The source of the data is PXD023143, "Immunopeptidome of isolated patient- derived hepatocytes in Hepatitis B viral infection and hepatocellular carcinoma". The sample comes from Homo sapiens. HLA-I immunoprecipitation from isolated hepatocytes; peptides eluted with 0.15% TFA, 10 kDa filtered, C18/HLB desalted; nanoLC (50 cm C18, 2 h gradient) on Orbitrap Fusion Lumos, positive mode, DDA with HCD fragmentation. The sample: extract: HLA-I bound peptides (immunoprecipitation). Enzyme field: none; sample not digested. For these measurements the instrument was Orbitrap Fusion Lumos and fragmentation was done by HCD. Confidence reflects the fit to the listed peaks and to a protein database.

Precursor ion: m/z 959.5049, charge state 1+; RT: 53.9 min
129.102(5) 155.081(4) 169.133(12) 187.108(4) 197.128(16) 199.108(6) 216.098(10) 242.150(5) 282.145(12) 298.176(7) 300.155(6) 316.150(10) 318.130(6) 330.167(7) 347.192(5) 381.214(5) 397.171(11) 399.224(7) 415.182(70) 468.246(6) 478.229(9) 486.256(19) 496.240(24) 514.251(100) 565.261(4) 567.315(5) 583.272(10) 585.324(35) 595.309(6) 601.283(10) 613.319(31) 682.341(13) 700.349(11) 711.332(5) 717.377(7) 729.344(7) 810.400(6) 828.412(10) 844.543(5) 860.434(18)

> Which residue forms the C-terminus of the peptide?
L/I (leucine or isoleucine).

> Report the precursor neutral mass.
958.498 Da, where the mass equals 1 times (m/z − 1.00728).

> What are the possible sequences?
{"VPTTDVSQL": "99%"}

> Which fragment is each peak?
514.251 b5 | 415.182 PTTD internal | 585.324 a6 | 613.319 b6 | 496.240 b5-H2O | 486.256 a5 | 860.434 y8 | 197.128 b2 | 682.341 b7-H2O | 282.145 PTT-H2O internal | 169.133 a2 | 700.349 b7 | 601.283 PTTDVS internal | 316.150 TDV internal | 216.098 SQ internal | 828.412 b8 | 298.176 b3 | 399.224 b4 | 810.400 b8-H2O | 595.309 b6-H2O | 300.155 PTT internal | 199.108 PT internal | 318.130 TTD internal | 381.214 b4-H2O | 242.150 y2-H2O | 347.192 y3 | 187.108 VS internal

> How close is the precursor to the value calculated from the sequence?
Taking 959.5044 as the calculated m/z, the error equals +0.5 ppm.

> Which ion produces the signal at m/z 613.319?
It is b6 at m/z 613.319: the first 6 residues (VPTTDV), charge 1+.

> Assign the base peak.
The identity of the m/z 514.251 peak is b5: the first 5 residues (VPTTD), charge 1+.